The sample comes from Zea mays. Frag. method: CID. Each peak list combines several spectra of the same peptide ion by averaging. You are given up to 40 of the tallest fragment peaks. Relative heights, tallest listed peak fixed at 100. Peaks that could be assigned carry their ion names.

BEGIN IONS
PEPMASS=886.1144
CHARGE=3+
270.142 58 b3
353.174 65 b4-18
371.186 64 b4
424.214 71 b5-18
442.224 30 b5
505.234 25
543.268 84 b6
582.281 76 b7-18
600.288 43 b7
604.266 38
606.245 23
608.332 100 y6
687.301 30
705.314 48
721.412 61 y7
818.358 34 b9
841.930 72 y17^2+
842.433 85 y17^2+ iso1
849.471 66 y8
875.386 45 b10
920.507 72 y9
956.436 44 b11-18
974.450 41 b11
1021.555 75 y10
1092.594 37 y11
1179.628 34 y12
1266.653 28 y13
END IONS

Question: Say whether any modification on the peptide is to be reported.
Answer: Yes. On the peptide: acetylation on the N-terminus and oxidation on M8.

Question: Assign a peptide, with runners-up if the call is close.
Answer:
1. [Acetyl]-AGVTATGM[Oxidation]AGVPATFSSATAQIGGFLSK, 0.99

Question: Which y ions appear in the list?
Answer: y6, y7, y8, y9, y10, y11, y12, y13 and y17.

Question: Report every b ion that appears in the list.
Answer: b3, b4, b5, b6, b7, b9, b10 and b11.